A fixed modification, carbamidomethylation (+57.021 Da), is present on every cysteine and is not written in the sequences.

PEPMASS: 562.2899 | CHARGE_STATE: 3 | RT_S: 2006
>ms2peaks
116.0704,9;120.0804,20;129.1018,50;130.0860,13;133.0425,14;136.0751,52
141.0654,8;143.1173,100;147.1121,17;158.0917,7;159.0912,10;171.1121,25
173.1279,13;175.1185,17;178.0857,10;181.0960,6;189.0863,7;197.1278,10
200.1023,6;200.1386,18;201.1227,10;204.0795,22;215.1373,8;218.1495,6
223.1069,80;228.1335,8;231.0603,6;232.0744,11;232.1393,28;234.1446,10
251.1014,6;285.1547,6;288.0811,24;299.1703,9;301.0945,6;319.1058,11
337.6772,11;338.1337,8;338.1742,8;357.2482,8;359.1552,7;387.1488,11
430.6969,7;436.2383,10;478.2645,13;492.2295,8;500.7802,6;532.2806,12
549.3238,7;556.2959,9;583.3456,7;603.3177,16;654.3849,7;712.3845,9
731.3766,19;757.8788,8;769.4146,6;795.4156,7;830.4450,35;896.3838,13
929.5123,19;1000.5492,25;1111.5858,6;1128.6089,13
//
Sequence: AVDDGVQAVVQAGKDGR
Estimated confidence: 99%
Elemental formula: C69H117N23O26
Calculated monoisotopic mass: 1683.8540 Da
Intensity explained: 39%
Backbone bonds with an ion: 10 of 16
From protein: CCT-theta (PTTT1_LOCUS34590, A0A8J9S9C1)
Taxon: Phaeodactylum tricornutum
Stretches of unproven order: A1-V2, D3-V6, G13-D15
Fragment ions: a2 (143.1173), y8 (830.4450), y2 (232.1393), b2 (171.1121), y10 (1000.5492), DDG internal (288.0811), y7 (731.3766), y9 (929.5123), y1 (175.1185), y6 (603.3177), y11 (1128.6089), y5 (532.2806), VDDG internal (387.1488), VQA internal (299.1703), y15^2 (757.8788), y1-17 (158.0917), y10^2 (500.7802), GVQ internal (285.1547), y11-17 (1111.5858)

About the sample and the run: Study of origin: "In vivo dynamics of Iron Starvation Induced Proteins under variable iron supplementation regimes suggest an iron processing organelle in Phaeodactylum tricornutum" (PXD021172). The sample derives from Phaeodactylum tricornutum. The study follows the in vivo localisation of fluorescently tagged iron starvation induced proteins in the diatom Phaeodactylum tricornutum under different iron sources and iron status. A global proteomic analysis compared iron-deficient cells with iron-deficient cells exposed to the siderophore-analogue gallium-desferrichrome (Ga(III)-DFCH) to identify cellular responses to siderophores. enzyme=trypsin. These spectra were measured on Q Exactive Plus.